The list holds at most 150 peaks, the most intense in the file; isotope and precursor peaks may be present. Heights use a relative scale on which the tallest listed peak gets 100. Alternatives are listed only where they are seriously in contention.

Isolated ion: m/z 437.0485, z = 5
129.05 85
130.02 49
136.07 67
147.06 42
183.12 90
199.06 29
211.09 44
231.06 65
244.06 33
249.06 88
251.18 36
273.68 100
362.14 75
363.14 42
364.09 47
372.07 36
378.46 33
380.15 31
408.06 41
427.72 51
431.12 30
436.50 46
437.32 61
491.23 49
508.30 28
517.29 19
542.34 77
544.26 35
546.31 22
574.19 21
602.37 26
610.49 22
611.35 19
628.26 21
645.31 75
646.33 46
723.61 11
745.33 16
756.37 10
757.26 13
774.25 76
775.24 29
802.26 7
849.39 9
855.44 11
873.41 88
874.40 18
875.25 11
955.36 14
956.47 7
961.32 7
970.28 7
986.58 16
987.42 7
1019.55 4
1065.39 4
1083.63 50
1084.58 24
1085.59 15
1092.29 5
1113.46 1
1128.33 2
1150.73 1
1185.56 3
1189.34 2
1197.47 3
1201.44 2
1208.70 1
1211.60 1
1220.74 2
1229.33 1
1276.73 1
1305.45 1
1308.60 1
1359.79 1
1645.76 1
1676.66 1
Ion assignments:
y1 +K	147.06
y3 +RQ	431.12
y4 +L	544.26
y5 +T	645.31
y6 +E	774.25
y7 +V	873.41
y8 +I	986.58
y9 +P	1083.63
y9^2+	542.34
y10 +H	1220.74
y10^2+	610.49
y12^2+ +PE	723.61
b4	508.30
b8	961.32
b11 +HPI	1308.60
y1-H2O	129.05
y5-NH3	628.26
y6-H2O	756.37
y6-NH3	757.26
y7-H2O	855.44
b2-NH3	249.06
b4-NH3	491.23
y9^3+ or b3-NH3	362.14
y6 isotope	775.24
y7 isotope	874.40
y8 isotope	987.42
y9 isotope	1084.58
Call: KHLEINPEHPIVETLRQK [99%]
Modifications: none | Monoisotopic mass: 2180.2066 Da | Precursor mass error: -0.2 ppm | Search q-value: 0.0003 | Observed mass: 2180.206 Da

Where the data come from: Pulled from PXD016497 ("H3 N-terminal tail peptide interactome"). Source species: Xenopus laevis. Conditions of this sample: material: egg extract; extract: biotinylated H3.3 N-terminal tail peptide pull-down, streptavidin beads. Digestion was done with trypsin. MS instrument: Orbitrap Fusion | fragmentation: HCD. Expect fragment mass errors of up to 0.5 m/z.